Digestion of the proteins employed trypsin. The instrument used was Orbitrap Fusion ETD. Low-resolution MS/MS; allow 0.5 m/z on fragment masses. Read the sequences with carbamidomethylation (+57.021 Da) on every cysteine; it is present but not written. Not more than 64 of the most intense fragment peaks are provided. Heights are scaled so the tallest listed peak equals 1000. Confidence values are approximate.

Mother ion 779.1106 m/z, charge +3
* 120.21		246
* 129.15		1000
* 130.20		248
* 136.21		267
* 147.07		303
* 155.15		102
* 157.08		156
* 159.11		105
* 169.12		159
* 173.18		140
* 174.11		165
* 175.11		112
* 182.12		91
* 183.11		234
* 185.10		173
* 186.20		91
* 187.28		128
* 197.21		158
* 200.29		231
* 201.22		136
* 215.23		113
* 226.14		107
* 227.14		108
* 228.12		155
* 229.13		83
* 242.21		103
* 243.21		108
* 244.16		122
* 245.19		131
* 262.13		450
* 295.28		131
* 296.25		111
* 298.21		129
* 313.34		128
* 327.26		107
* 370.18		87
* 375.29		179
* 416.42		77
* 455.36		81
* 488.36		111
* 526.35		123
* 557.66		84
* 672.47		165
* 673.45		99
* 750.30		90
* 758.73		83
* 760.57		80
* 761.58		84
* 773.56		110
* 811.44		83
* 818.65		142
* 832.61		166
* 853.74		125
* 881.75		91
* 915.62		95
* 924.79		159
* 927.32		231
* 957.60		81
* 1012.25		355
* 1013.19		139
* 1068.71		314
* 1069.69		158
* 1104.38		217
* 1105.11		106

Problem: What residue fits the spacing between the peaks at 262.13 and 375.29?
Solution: The residue mass of leucine or isoleucine (L/I) is 113.08, which matches the gap of 113.16.

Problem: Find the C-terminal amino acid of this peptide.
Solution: K, lysine.

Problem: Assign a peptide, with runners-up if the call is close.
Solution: KALGLFANVRPTFTFPSLLDK, probability 99%

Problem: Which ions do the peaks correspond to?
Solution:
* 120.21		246 F immonium
* 129.15		1000 y1-H2O
* 130.20		248 unknown
* 136.21		267 unknown
* 147.07		303 y1
* 155.15		102 unknown
* 157.08		156 unknown
* 159.11		105 unknown
* 169.12		159 unknown
* 173.18		140 unknown
* 174.11		165 unknown
* 175.11		112 unknown
* 182.12		91 b2-H2O
* 183.11		234 b2-NH3
* 185.10		173 unknown
* 186.20		91 unknown
* 187.28		128 unknown
* 197.21		158 unknown
* 200.29		231 b2
* 201.22		136 unknown
* 215.23		113 unknown
* 226.14		107 unknown
* 227.14		108 unknown
* 228.12		155 unknown
* 229.13		83 unknown
* 242.21		103 b5 2+
* 243.21		108 unknown
* 244.16		122 y2-H2O
* 245.19		131 unknown
* 262.13		450 y2
* 295.28		131 b3-H2O
* 296.25		111 unknown
* 298.21		129 unknown
* 313.34		128 b3
* 327.26		107 unknown
* 370.18		87 b4
* 375.29		179 y3
* 416.42		77 unknown
* 455.36		81 unknown
* 488.36		111 y4
* 526.35		123 unknown
* 557.66		84 unknown
* 672.47		165 y6
* 673.45		99 unknown
* 750.30		90 unknown
* 758.73		83 unknown
* 760.57		80 unknown
* 761.58		84 unknown
* 773.56		110 unknown
* 811.44		83 unknown
* 818.65		142 unknown
* 832.61		166 b15 2+
* 853.74		125 y15 2+
* 881.75		91 unknown
* 915.62		95 unknown
* 924.79		159 b17 2+
* 927.32		231 y16 2+
* 957.60		81 unknown
* 1012.25		355 y18 2+
* 1013.19		139 unknown
* 1068.71		314 y19 2+
* 1069.69		158 unknown
* 1104.38		217 y20 2+
* 1105.11		106 unknown

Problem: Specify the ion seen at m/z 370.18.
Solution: m/z 370.18 is due to b4, that is, the first 4 residues (KALG), charge 1+.

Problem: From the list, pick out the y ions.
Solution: y1, y2, y3, y4, y6, y15, y16, y18, y19 and y20.